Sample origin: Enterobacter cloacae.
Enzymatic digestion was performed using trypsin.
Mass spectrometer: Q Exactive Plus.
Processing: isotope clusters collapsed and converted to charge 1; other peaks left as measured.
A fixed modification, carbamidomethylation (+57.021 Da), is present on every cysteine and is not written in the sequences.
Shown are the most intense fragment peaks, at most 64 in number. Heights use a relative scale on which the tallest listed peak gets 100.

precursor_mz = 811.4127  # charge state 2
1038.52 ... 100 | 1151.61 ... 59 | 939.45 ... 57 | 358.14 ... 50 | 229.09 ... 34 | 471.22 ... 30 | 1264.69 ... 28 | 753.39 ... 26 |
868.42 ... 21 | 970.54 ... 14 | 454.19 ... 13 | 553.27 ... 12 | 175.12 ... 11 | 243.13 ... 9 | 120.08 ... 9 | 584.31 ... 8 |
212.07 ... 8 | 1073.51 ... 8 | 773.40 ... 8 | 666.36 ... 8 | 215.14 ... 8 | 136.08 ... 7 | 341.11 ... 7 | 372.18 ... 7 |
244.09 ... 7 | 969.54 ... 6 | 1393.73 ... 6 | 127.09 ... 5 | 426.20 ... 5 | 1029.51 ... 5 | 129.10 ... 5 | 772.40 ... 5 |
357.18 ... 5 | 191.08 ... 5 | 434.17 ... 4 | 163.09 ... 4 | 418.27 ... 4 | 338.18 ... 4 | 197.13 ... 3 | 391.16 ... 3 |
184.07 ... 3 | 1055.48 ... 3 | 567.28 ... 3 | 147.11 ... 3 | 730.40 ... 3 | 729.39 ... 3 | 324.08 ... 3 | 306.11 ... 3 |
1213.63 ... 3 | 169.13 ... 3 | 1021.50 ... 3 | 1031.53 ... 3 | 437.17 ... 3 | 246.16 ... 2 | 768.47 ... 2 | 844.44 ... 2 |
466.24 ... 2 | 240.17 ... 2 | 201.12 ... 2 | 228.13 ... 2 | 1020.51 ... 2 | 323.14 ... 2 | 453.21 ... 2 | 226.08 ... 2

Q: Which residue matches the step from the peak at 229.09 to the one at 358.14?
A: The gap amounts to 129.05; the matching residue is glutamate (E) at residue mass 129.04.

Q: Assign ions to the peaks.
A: 175.12 (y1 +R); 338.18 (y2 +Y); 466.24 (y3 +Q); 553.27 (y4 +S); 666.36 (y5 +L); 753.39 (y6 +S); 868.42 (y7 +D); 939.45 (y8 +A); 1038.52 (y9 +V); 1151.61 (y10 +I); 1264.69 (y11 +L); 1393.73 (y12 +E); 229.09 (b2 +NN); 358.14 (b3 +E); 471.22 (b4 +L); 584.31 (b5 +I); 426.20 (y7-NH3(2+)); 1020.51 (y9-H2O); 1021.50 (y9-NH3); 212.07 (b2-NH3); 341.11 (b3-NH3); 453.21 (b4-H2O); 454.19 (b4-NH3); 567.28 (b5-NH3); 201.12 (int(SL)); 215.14 (int(EL-CO)); 226.08 (int(NE-H2O)); 243.13 (int(EL)); 244.09 (int(NE)); 357.18 (int(NEL)); 136.08 (immonium Y)

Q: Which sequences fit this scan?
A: NNELIVADSLSQYR (0.99)

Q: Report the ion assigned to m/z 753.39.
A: The ion observed at m/z 753.39 is y6. It represents the last 6 residues (SLSQYR), charge 1+.